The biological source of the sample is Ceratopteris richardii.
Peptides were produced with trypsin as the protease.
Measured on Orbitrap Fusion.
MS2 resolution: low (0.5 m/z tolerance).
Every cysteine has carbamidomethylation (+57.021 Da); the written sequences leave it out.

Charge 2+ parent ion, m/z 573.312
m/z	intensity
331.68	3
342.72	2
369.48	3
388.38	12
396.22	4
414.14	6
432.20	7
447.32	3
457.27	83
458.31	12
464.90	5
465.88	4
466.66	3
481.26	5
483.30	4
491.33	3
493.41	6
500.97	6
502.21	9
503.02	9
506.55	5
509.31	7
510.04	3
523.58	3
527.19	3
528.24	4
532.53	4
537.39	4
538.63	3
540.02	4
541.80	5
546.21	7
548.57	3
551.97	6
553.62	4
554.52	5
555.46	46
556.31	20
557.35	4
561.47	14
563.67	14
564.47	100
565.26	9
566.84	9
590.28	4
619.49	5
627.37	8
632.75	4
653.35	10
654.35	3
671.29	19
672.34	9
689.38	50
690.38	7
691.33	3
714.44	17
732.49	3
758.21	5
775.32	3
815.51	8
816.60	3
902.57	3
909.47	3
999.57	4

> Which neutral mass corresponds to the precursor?
The expression (m/z − 1.00728) × 2 evaluates to 1144.609 Da.

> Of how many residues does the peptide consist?
12 residues in total.

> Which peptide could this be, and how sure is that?
AATSTSAVPVNK, high, 99%

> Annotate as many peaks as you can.
p-18^2 (564.47) | y4 (457.27) | b8 (689.38) | y5 (556.31) | b8-18 (671.29) | y7 (714.44) | y4 M+1 (458.31) | y10^2 or b6-17 (502.21) | b8-18 M+1 (672.34) | y8 (815.51) | y6 (627.37) | b5 (432.20) | b8 M+1 (690.38) | b5-18 (414.14) | b7 (590.28) | y5 M+1 (557.35) | b11 (999.57) | y8 M+1 (816.60) | y9 (902.57)